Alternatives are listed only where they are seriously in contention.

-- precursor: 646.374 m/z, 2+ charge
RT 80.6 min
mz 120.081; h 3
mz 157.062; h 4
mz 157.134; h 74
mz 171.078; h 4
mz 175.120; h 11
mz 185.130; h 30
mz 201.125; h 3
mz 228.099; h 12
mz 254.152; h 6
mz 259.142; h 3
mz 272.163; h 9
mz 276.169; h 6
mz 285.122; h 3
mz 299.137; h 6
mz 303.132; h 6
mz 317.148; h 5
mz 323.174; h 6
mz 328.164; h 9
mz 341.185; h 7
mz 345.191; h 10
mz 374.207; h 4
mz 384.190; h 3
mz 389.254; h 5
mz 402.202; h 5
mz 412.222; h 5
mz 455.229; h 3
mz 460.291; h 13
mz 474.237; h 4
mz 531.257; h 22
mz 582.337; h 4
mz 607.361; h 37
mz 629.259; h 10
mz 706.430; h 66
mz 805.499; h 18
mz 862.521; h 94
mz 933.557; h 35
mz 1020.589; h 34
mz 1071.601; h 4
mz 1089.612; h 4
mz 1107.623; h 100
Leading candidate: AISSAGVVFAITR
Confidence in the match: very high
PTMs: none | Calculated monoisotopic mass: 1290.7296 Da | Share of listed intensity explained: 83% | Backbone bonds with an ion: 11 of 12 | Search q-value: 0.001 | Protein: Protein Wnt-2 (WNT2, P09544) | Location: 113-125 | Organism: Homo sapiens | Precursor neutral mass: 1290.733 Da | Peptide ends: one end was not made by the enzyme | Order taken from the database: A1-I2
Fragment assignments:
y1: 175.120
y2: 276.169
y3: 389.254
y4: 460.291
y5: 607.361
y6: 706.430
y7: 805.499
y8: 862.521
y9: 933.557
y10: 1020.589
y11: 1107.623
b2: 185.130
b3: 272.163
y2-17: 259.142
y11-18: 1089.612
b3-18: 254.152
b4-18: 341.185
b5-18: 412.222
a2: 157.134
int IS: 201.125
int SSAG: 303.132
immonium F: 120.081

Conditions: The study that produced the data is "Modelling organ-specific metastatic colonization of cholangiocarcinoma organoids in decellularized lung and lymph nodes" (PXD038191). Sample from Homo sapiens. The sample: material: decellularized lung tissue. Digestion enzyme: trypsin. The instrument in this experiment was Orbitrap Fusion Lumos; ions were fragmented by HCD.